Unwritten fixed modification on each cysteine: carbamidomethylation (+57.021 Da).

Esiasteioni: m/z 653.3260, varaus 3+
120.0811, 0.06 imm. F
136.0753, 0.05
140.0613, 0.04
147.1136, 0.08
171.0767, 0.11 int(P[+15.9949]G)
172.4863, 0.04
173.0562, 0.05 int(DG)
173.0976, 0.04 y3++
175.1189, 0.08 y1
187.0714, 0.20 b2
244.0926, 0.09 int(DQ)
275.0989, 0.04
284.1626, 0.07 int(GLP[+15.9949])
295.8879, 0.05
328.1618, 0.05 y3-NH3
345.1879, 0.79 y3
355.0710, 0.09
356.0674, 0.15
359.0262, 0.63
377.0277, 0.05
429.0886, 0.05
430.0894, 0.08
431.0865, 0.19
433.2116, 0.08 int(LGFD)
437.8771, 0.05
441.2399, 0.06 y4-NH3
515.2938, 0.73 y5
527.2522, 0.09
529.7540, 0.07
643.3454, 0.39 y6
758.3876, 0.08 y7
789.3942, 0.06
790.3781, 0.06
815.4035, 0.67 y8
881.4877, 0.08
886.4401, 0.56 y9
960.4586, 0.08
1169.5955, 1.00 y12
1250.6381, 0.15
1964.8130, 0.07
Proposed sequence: GELGFDGLP[+15.9949]GLAGDQGLP[+15.9949]GR (uncertain)
Precursor neutral mass: 1956.956 Da

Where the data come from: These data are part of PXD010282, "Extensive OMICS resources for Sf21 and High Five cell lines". Organisms in this study: Spodoptera frugiperda and Trichoplusia ni. Conditions of this sample: strain: High Five; material: cells; extract: tryptic peptides, high pH reversed-phase prefractionated; method: MaxQuant Andromeda peak list, HCD FTMS. The digestion used trypsin. Peaks come from MaxQuant's processed lists, in which most multiply charged fragments are given as 1+.